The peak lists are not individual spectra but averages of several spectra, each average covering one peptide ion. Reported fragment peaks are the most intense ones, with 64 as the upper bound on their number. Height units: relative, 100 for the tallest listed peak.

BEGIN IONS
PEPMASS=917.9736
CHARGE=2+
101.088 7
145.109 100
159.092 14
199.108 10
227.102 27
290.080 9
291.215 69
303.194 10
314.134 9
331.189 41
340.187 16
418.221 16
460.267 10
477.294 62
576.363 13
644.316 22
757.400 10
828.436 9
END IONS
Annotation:
291.22  y(1)
477.29  y(2)
576.36  y(3)
331.19  b(1)
418.22  b(2)
644.32  b(4)
757.40  b(5)
828.44  b(6)
460.27  y(2)-NH3
303.19  a(1)
199.11  PE-CO internal
227.10  PE internal
290.08  C[Carbamidomethyl]E internal
314.13  SPE internal
340.19  PEL internal
159.09  imm(W)
145.11  tag ion
Peptide call: [iTRAQ4plex]-WSPELAAAC[Carbamidomethyl]EVWK[iTRAQ4plex]
Probability correct: 0.99
Could also be: none close
Modifications: an iTRAQ 4-plex tag on the N-terminus, carbamidomethylation on C9 and an iTRAQ 4-plex tag on K13 | Elemental formula: C79[13C]6H127N19[15N]2O22S | Intensity explained: 98% | Protein's organism: Arabidopsis thaliana

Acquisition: The sample under study is from Arabidopsis thaliana. Fragmented by HCD.